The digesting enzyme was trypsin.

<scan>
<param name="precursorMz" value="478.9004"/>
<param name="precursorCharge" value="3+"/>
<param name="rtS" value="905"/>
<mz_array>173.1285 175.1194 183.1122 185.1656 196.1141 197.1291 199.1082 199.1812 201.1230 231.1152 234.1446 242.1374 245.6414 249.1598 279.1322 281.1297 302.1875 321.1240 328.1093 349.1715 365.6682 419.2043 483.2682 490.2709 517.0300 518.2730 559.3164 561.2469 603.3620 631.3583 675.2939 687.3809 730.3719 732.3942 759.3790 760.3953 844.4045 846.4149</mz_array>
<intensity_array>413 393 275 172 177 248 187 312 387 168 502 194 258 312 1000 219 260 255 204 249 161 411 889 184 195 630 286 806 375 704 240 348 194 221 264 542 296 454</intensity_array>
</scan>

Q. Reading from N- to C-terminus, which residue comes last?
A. K (lysine).

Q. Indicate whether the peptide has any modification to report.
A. Modifications to report: none.

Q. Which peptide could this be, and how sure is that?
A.
  FRDVLENPDDSK (almost certain)

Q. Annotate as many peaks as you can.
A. y5 561.2469 | b5 631.3583 | b4 518.2730 | b6 760.3953 | y2 234.1446 | b3 419.2043 | a5 603.3620 | y3 349.1715 | y6 675.2939 | y5 2+ 281.1297

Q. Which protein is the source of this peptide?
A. Coiled-coil domain-containing protein 136 isoform X1 (CCDC136, A0A8U0ULS7, Mustela putorius), residues 700 to 711.

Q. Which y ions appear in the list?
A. y2, y3, y5 and y6.

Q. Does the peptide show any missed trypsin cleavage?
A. The enzyme failed to cut after R2, giving a count of 1.

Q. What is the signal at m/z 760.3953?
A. That peak, m/z 760.3953, is b6: the first 6 residues (FRDVLE), charge 1+.